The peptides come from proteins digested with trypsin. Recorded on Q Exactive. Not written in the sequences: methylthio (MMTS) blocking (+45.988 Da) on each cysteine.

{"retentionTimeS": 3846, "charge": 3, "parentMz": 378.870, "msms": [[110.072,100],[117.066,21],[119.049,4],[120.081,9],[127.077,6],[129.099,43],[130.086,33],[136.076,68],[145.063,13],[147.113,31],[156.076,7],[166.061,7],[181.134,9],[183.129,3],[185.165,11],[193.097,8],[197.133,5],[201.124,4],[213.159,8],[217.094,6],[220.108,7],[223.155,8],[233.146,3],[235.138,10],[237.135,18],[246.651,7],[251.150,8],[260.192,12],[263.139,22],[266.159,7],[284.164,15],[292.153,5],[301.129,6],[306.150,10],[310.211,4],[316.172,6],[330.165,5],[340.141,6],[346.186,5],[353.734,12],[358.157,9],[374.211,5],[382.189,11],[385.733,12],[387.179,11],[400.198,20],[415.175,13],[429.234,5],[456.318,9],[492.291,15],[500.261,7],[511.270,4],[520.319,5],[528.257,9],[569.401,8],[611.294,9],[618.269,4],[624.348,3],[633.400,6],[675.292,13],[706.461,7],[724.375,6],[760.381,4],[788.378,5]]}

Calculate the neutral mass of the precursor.
1133.588 Da, i.e. (m/z − 1.00728) × 3.

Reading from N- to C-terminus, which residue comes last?
Lysine [K].

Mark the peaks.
[(110.072, "imm H"), (117.066, "a2"), (130.086, "y1-17"), (136.076, "imm Y"), (145.063, "b2"), (147.113, "y1"), (260.192, "y2"), (353.734, "y6-64^2+"), (374.211, "internal IM(ox)L"), (385.733, "y6^2+"), (415.175, "internal GGYH"), (456.318, "y4-64"), (511.270, "internal HIM(ox)L"), (520.319, "y4"), (569.401, "y5-64"), (633.400, "y5"), (706.461, "y6-64")]

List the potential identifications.
SGGYHIM(ox)LLK 99%

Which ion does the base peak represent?
m/z 110.072 is imm H: the immonium ion of histidine.

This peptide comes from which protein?
Copper chaperone PCu(A)C (BTL12_04390, A0A5T0HCJ7), residues 97 to 106 (shared; other genes: 23).

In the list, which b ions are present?
b2.